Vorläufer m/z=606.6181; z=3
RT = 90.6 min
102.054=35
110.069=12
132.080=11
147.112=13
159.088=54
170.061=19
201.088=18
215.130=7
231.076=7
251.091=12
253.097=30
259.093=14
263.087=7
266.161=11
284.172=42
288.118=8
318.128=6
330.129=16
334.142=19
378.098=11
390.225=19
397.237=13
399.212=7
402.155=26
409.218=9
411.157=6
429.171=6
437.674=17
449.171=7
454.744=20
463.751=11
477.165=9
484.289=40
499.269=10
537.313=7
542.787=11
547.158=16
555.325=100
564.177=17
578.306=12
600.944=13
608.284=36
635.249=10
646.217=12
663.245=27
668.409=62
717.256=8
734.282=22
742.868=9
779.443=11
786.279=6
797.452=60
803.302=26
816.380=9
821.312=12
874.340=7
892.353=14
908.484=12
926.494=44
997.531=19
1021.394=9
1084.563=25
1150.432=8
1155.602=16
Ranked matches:
#1 WM[Oxidation]DDVASAEEIASLHK [99%]
Mods: oxidation on M2
Monoisotopic mass: 1816.8302 Da
Explained intensity: 71%
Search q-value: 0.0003
Species: Heligmosomoides polygyrus
Measured neutral mass: 1816.832 Da
Order not fixed by the main ion series: S13-L14
Labelled peaks: {"102.054": "imm. E", "147.112": "y1", "201.088": "int(AE)", "259.093": "int(EE)", "266.161": "y2-H2O", "284.172": "y2", "288.118": "int(SAE)", "330.129": "int(DDV)", "378.098": "int(M[Oxidation]DD)", "390.225": "y7-H2O++", "409.218": "int(ASLH)", "454.744": "y8-H2O++", "463.751": "y8++", "477.165": "int(M[Oxidation]DDV)", "484.289": "y4", "499.269": "y9++", "537.313": "y5-H2O", "542.787": "y10++", "555.325": "y5", "564.177": "b4", "578.306": "y11++", "600.944": "precursor-NH3+++", "635.249": "a5", "663.245": "b5", "668.409": "y6", "734.282": "b6", "742.868": "y14++", "779.443": "y7-H2O", "797.452": "y7", "803.302": "b7-H2O", "816.380": "y15++", "821.312": "b7", "874.340": "b8-H2O", "892.353": "b8", "908.484": "y8-H2O", "926.494": "y8", "997.531": "y9", "1021.394": "b9", "1084.563": "y10", "1150.432": "b10", "1155.602": "y11"}

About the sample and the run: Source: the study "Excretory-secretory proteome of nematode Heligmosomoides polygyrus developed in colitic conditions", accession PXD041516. The sample was obtained from Heligmosomoides polygyrus bakeri. Sample conditions: material: excretory-secretory products; time: L4 stage (6 days post infection). Peptides were generated by digestion with trypsin. The data come from LTQ Orbitrap Elite.